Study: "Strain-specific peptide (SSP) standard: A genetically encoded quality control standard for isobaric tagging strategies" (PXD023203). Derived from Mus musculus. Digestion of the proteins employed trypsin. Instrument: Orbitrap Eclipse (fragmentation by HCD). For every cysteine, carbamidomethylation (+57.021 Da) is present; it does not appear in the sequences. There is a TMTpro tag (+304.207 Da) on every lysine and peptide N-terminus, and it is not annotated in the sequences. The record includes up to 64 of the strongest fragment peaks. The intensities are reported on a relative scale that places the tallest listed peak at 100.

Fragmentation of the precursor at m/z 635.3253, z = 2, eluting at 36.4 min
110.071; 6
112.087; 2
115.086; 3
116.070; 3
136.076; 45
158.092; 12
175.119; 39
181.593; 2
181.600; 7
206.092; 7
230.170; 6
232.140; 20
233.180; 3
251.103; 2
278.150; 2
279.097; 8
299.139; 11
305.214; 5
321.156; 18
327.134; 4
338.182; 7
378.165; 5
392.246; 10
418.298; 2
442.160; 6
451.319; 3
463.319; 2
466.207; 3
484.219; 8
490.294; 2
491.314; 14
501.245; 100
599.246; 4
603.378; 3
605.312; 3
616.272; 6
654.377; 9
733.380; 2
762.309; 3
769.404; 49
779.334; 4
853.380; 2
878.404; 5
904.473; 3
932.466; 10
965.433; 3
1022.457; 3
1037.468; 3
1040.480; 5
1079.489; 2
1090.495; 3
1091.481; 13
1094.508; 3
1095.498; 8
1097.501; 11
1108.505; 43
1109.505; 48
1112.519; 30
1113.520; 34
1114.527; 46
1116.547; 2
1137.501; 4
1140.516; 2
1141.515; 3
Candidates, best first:
  SVYDYYR, probability 0.99
Formula: C53[13C]7H85N11[15N]2O17
Theoretical neutral mass: 1268.6362 Da
Intensity explained: 53%
Protein match: 2-Hydroxyacid oxidase 1 (Hao1, Q9WU19)
Protein positions: 22-28
Taxon: Mus musculus
Peaks accounted for: immonium R-17 = 112.087 | immonium Y = 136.076 | y1-17 = 158.092 | y1 = 175.119 | int(YD-28) = 251.103 | int(YD) = 279.097 | int(YY-28) = 299.139 | cleaved tag = 305.214 | y2-17 = 321.156 | int(YY) = 327.134 | y2 = 338.182 | int(VYD) = 378.165 | b1 = 392.246 | int(YDY) = 442.160 | a2 = 463.319 | y3-17 = 484.219 | b2 = 491.314 | y3 = 501.245 | y4-17 = 599.246 | y4 = 616.272 | b3 = 654.377 | y5-17 = 762.309 | b4 = 769.404 | y5 = 779.334 | y6 = 878.404 | a5 = 904.473 | b5 = 932.466